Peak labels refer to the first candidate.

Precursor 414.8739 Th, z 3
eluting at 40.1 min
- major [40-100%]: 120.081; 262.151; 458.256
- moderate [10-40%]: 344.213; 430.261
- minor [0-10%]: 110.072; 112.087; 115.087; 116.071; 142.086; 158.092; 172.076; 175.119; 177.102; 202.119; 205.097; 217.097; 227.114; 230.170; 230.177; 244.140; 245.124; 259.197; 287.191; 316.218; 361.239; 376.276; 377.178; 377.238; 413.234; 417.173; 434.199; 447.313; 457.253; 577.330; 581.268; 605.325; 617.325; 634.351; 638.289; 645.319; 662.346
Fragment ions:
175.12 → y1
262.15 → y2
377.18 → y3
434.20 → y4
581.27 → y5
638.29 → y6
287.19 → b1
344.21 → b2
458.26 → b3
605.33 → b4
662.35 → b5
158.09 → y1-NH3
244.14 → y2-H2O
245.12 → y2-NH3
417.17 → y4-NH3
645.32 → b5-NH3
259.20 → a1
316.22 → a2
430.26 → a3
577.33 → a4
634.35 → a5
177.10 → internal FG-CO
205.10 → internal FG
112.09 → immonium R-NH3
120.08 → immonium F
230.17 → cleaved tag
Peptide matches:
* [+229.1629]-GGNFGFGDSR: confident, 99%
Mods: a TMT 6/10/11-plex tag on the N-terminus
Bonds covered: 9 of 9
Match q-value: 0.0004
Source protein: Heterogeneous nuclear ribonucleoproteins A2/B1 (HNRNPA2B1, P22626)
Location: 204-213

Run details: Species of origin: Homo sapiens. Experimental condition: run type: fraction series; material: cells; fraction: 4. Digest: trypsin. Setup: Q Exactive HF, HCD.